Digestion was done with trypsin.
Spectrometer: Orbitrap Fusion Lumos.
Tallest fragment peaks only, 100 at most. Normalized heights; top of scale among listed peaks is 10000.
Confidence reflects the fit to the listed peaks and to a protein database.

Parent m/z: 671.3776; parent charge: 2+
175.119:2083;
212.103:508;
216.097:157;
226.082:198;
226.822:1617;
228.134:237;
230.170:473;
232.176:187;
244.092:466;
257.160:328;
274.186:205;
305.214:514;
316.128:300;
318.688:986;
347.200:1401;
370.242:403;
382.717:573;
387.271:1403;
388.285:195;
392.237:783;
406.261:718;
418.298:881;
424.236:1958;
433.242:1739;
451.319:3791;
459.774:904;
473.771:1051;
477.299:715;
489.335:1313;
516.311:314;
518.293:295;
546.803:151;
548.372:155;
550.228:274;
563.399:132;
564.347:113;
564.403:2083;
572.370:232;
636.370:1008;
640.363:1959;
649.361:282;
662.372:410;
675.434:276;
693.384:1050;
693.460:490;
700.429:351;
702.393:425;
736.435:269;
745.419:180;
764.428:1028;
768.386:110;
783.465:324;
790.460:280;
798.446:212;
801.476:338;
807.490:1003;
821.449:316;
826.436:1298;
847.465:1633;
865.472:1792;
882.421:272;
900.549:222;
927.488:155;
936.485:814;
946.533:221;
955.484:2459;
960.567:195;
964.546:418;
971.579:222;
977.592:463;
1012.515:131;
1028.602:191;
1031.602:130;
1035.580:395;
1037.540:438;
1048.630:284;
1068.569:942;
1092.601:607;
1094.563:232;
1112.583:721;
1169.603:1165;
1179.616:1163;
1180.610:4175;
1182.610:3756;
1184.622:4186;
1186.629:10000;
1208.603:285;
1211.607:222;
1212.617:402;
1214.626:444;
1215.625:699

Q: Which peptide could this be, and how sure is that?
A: {"(+304.21)-TAYWELVR": "very high, 99%"}

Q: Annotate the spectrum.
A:
175.119	y1 +R
274.186	y2 +V
387.271	y3 +L
516.311	y4 +E
702.393	y5 +W
936.485	y7 +AY
406.261	b1 +(+304.21)-T
477.299	b2 +A
640.363	b3 +Y
826.436	b4 +W
955.484	b5 +E
1068.569	b6 +L
257.160	y2-NH3
370.242	y3-NH3
798.446	a4
927.488	a5
662.372	p-H2O 2+
550.228	internal-AYWE
305.214	cleaved tag
Further peaks fit a co-eluting peptide: (+304.21)-LAM(+15.99)GATVAGLNEIK(+304.21) [z=3] - y1 451.319, b2 489.335, y2 564.403, b3 636.370, b5 764.428, y4 807.490, b6 865.472, b7 964.546, y6 977.592, b8 1035.580, y7 1048.630, b9 1092.601